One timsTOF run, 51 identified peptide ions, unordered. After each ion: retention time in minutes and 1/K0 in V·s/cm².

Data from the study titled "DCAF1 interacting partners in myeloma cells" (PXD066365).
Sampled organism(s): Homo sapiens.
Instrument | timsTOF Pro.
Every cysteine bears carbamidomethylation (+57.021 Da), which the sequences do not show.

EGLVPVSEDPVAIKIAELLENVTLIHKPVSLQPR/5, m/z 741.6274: 113.8 min, 1/K0 0.970
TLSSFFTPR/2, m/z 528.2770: 73.8 min, 1/K0 0.854
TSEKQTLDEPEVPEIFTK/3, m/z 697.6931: 79.9 min, 1/K0 0.862
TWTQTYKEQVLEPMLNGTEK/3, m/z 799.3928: 85.0 min, 1/K0 0.931
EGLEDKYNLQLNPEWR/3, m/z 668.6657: 84.5 min, 1/K0 0.909
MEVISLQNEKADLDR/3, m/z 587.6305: 68.3 min, 1/K0 0.834
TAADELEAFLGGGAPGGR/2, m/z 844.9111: 99.5 min, 1/K0 1.046
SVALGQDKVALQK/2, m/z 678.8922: 46.3 min, 1/K0 0.980
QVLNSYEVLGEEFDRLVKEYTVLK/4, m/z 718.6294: 112.9 min, 1/K0 0.936
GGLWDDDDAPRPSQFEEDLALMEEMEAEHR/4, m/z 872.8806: 105.8 min, 1/K0 1.006
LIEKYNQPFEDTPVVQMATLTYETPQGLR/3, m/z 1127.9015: 101.9 min, 1/K0 1.093
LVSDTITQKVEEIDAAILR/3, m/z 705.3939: 107.1 min, 1/K0 0.966
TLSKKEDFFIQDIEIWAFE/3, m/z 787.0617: 111.9 min, 1/K0 0.913
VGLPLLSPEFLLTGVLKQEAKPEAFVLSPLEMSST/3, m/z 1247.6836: 118.7 min, 1/K0 1.252
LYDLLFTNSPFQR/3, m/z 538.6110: 54.3 min, 1/K0 0.787
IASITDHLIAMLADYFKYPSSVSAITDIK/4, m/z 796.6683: 117.2 min, 1/K0 1.008
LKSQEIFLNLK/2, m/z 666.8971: 68.6 min, 1/K0 0.982
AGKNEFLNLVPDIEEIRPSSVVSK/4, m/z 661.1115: 97.5 min, 1/K0 0.934
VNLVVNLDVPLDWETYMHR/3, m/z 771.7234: 108.3 min, 1/K0 0.949
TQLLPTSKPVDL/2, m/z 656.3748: 77.5 min, 1/K0 0.945
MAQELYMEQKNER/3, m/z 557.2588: 43.2 min, 1/K0 0.820
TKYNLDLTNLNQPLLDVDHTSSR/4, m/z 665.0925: 88.8 min, 1/K0 0.904
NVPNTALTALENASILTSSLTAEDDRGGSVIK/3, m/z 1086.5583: 108.1 min, 1/K0 1.219
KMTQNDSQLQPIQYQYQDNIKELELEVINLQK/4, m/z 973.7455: 104.5 min, 1/K0 1.101
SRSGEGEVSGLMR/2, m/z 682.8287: 41.6 min, 1/K0 0.939
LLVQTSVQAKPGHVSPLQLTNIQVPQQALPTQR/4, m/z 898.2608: 90.9 min, 1/K0 0.907
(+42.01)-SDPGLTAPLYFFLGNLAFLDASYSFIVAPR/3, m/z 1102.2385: 118.3 min, 1/K0 1.324
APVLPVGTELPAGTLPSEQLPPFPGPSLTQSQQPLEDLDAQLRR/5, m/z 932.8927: 109.4 min, 1/K0 1.150
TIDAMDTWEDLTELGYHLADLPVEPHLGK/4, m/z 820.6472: 114.6 min, 1/K0 0.986
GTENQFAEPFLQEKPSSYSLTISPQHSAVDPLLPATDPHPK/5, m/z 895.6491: 95.6 min, 1/K0 1.101
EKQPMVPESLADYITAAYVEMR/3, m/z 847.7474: 109.3 min, 1/K0 0.983
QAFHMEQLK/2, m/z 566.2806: 45.2 min, 1/K0 0.887
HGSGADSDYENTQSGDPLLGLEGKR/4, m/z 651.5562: 65.8 min, 1/K0 0.904
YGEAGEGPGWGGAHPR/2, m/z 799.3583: 43.1 min, 1/K0 1.001
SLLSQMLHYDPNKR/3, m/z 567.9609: 81.1 min, 1/K0 0.834
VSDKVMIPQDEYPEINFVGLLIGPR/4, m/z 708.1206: 110.8 min, 1/K0 0.938
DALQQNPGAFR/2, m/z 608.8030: 51.0 min, 1/K0 0.891
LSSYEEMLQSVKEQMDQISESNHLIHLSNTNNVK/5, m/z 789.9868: 104.4 min, 1/K0 1.005
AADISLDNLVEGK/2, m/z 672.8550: 83.1 min, 1/K0 0.939
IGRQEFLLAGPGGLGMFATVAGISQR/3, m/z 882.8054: 106.7 min, 1/K0 1.185
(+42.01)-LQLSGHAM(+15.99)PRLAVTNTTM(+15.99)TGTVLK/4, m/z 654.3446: 82.6 min, 1/K0 0.896
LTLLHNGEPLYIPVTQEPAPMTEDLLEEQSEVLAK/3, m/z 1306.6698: 107.5 min, 1/K0 1.212
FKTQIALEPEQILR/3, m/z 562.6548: 83.6 min, 1/K0 0.831
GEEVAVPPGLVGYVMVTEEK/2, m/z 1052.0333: 101.2 min, 1/K0 1.178
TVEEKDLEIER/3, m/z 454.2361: 45.7 min, 1/K0 0.786
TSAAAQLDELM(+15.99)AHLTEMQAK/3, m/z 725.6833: 89.9 min, 1/K0 0.921
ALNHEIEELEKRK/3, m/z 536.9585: 46.0 min, 1/K0 0.792
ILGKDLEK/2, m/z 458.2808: 35.0 min, 1/K0 0.808
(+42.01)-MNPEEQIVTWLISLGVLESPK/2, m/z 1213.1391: 119.5 min, 1/K0 1.458
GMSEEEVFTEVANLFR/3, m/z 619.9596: 114.1 min, 1/K0 0.891
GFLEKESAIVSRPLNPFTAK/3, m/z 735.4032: 87.9 min, 1/K0 0.961